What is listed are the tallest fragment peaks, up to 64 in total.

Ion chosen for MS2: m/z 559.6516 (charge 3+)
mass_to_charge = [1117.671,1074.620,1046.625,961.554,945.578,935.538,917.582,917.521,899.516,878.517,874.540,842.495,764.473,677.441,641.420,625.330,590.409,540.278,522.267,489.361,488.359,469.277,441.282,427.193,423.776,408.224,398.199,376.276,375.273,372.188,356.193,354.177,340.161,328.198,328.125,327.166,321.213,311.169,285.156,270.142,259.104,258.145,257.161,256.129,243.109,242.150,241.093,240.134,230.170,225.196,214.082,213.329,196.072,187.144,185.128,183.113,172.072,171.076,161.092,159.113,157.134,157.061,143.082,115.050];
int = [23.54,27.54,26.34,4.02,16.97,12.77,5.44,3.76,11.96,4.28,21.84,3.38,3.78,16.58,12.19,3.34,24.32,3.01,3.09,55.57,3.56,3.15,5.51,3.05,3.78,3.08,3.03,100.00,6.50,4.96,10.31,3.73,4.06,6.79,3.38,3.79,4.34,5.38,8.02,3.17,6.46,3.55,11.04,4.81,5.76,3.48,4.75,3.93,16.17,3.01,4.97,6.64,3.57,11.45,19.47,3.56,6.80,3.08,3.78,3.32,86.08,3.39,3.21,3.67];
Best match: AIGGGLSSVGGGSSTIK(tmt) (very high)
Modifications: a TMT 6/10/11-plex tag on K17
Elemental formula: C68[13C]4H126N19[15N]O25
Calculated mass: 1675.9308 Da
Mass error: +1.3 ppm
Matched intensity: 58%
Bonds covered: 11 of 16
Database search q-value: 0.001
Neutral mass: 1675.933 Da
Order taken from the database: A1-I2, S7-V9
Fragment matches:
y1: 376.276
a2: 157.134
y2: 489.361
y3: 590.409
b2: 185.128
y4: 677.441
whole tag: 230.170
y8: 935.538
b5: 356.193
internal IGGG: 285.156
internal GGG: 172.072
a5: 328.198
internal GGGS: 259.104
a6: 441.282
y7: 878.517
internal GLS-H2O: 240.134
y5: 764.473
y8-H2O: 917.521
internal GG: 115.050
internal GLS: 258.145
b3: 242.150
b8-H2O: 625.330
b6: 469.277

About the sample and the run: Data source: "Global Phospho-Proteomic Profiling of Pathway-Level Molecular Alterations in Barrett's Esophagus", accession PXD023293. Organism: Homo sapiens. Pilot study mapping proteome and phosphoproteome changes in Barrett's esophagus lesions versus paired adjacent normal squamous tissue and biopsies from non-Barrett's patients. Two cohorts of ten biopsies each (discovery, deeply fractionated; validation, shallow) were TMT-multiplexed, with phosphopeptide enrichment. The sample: material: esophageal biopsy; multiplexed: Barrett's esophagus, paired adjacent normal and non-Barrett's control biopsies. Digestion: trypsin. Tandem mass spectra were obtained on Q Exactive HF-X. These are deconvoluted peaks, so an ion of higher charge, the precursor included, can appear at its 1+ m/z.